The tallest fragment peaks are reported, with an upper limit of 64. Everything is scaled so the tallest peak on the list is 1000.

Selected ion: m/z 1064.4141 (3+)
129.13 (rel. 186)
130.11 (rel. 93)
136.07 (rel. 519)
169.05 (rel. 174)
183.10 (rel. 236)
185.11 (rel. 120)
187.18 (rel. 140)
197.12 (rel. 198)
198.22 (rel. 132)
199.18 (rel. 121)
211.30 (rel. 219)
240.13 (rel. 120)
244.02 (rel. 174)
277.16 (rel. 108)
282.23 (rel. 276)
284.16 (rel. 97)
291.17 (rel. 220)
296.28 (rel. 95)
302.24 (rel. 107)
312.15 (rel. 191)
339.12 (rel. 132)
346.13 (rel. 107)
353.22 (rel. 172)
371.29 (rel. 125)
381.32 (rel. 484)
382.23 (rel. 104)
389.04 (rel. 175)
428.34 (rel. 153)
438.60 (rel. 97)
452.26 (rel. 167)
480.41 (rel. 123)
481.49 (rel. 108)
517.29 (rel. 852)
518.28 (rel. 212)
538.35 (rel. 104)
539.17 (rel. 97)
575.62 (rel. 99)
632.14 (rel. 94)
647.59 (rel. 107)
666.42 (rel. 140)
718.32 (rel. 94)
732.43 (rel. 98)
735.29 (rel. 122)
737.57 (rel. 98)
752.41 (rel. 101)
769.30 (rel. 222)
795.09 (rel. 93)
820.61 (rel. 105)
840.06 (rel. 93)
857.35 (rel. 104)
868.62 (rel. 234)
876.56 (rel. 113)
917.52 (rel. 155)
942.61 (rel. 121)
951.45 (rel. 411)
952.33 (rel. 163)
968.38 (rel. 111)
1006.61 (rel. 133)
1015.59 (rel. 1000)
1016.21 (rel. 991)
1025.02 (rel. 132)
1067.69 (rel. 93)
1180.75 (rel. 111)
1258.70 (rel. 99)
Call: no reliable match
Measured neutral mass: 3190.220 Da

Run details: Sample source (organism): Mus musculus. Instrument = Orbitrap Fusion Lumos. Fragment tolerance: 0.5 m/z.